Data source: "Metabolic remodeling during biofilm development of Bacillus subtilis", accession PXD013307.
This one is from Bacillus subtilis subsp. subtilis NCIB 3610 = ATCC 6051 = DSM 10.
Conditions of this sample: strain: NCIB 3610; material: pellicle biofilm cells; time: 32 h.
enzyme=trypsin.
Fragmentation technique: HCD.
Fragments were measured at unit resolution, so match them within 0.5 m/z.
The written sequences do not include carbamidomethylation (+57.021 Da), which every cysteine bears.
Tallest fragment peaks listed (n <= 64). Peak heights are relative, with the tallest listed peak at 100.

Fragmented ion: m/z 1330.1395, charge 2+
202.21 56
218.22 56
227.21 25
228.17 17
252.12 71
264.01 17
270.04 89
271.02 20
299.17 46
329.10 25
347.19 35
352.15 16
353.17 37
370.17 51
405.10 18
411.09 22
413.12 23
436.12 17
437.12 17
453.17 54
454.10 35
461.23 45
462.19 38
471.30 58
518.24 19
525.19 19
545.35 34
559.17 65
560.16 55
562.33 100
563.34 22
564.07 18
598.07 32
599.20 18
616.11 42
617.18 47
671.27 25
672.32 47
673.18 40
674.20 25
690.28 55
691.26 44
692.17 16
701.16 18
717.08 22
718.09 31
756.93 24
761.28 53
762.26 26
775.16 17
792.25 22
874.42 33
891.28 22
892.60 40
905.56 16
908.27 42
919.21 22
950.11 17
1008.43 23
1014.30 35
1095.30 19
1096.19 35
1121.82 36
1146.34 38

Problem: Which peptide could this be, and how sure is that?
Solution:
1. SNPATYTGVFDDIRDVFAQTNEAK - 0.99

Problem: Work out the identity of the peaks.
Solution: 202.21 = b2; 218.22 = y2; 299.17 = b3; 329.10 = y3-H2O; 347.19 = y3; 352.15 = b4-H2O; 353.17 = b4-NH3; 370.17 = b4; 453.17 = b5-H2O; 461.23 = y4; 471.30 = b5; 562.33 = y5; 563.34 = y5+i; 617.18 = b6-NH3; 690.28 = y6; 761.28 = y7; 762.26 = y7+i; 775.16 = b8-NH3; 792.25 = b8; 874.42 = b9-NH3; 891.28 = b9; 908.27 = y8; 950.11 = b17^2; 1095.30 = y19^2